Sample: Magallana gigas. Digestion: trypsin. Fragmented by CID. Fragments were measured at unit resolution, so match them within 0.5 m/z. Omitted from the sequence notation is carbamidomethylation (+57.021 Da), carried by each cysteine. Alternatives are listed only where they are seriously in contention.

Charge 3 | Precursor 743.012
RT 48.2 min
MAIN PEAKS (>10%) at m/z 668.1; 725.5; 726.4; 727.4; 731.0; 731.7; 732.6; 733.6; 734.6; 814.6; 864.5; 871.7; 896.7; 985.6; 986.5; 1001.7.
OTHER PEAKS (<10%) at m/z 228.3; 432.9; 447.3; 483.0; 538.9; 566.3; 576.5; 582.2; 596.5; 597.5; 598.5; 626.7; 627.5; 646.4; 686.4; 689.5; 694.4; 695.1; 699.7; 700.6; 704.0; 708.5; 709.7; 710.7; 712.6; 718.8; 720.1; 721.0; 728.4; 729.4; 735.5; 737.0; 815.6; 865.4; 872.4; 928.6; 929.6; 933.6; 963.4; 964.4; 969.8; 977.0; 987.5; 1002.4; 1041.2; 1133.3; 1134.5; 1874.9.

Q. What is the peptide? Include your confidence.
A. EKNNNYSADDIVCQETAKK (99%)

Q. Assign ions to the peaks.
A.
432.9 → y7^2
447.3 → y4
538.9 → y9^2
582.2 → b5-H2O
596.5 → y10^2
686.4 → y6-H2O
689.5 → y12^2
737.0 → p-H2O^3
814.6 → y14^2
864.5 → y7
865.4 → y7 13C
871.7 → y15^2
928.6 → y16^2
963.4 → y8
985.6 → y17^2

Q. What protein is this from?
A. Mitochondria-eating protein C-terminal domain-containing protein (A0A8W8KSA7), residues 31 to 49.